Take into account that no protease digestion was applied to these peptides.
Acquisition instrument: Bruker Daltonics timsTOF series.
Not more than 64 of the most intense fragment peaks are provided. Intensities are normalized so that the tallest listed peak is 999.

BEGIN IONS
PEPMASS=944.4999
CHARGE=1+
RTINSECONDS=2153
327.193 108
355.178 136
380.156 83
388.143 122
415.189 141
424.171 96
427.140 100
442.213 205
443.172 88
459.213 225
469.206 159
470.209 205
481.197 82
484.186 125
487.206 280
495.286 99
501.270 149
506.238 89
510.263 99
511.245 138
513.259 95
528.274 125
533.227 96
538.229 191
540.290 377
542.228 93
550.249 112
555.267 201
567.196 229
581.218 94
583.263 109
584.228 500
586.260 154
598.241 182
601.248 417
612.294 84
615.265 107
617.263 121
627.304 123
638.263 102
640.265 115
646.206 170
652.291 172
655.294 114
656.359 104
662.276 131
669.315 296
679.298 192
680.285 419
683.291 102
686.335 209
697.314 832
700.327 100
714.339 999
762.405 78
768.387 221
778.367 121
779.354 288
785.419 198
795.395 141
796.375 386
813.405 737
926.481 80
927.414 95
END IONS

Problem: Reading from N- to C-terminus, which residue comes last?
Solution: Leucine or isoleucine [L/I].

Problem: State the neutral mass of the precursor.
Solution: A neutral mass of 943.493 Da follows from (m/z − 1.00728) × 1.

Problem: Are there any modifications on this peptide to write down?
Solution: None to report.

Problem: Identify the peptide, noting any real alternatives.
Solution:
1. GESNVNLVI [0.99]

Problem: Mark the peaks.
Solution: 388.14: b4, 487.21: b5, 601.25: b6, 714.34: b7, 813.41: b8, 469.21: b5-H2O, 584.23: b6-NH3, 697.31: b7-NH3, 795.40: b8-H2O, 796.38: b8-NH3, 459.21: a5, 686.34: a7, 785.42: a8, 926.48: p-H2O, 415.19: int. SNVN